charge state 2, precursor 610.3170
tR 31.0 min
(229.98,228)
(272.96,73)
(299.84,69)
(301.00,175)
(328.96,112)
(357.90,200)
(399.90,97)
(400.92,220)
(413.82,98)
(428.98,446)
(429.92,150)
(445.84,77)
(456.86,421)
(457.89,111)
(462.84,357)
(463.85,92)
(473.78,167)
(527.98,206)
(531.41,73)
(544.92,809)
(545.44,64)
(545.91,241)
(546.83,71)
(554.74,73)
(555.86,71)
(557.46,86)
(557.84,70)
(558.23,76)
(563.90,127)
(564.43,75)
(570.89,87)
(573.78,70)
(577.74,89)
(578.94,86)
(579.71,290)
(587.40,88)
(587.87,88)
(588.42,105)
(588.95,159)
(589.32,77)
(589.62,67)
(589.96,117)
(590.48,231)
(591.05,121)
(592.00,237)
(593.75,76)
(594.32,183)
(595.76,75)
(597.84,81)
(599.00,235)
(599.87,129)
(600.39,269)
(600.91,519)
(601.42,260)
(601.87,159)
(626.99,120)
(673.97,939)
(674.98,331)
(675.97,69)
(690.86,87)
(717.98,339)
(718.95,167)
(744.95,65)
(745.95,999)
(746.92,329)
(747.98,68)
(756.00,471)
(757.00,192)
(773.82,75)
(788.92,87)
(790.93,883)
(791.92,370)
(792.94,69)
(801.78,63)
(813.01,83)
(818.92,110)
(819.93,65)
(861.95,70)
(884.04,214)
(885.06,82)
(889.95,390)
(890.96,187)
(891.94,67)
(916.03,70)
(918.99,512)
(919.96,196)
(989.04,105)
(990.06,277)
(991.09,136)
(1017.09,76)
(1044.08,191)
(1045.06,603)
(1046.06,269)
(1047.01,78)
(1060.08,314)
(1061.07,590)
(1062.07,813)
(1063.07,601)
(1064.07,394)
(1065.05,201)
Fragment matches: no ion series assigned
Assignment: unknown

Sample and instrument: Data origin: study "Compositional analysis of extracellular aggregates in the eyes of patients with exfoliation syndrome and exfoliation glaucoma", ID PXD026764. The sample under study is from Homo sapiens. The sample: material: lens capsule; fraction: 17% acetonitrile elution step. Enzymatic digestion was performed using trypsin. Measured on Orbitrap Fusion (CID). Low-resolution MS/MS; allow 0.5 m/z on fragment masses.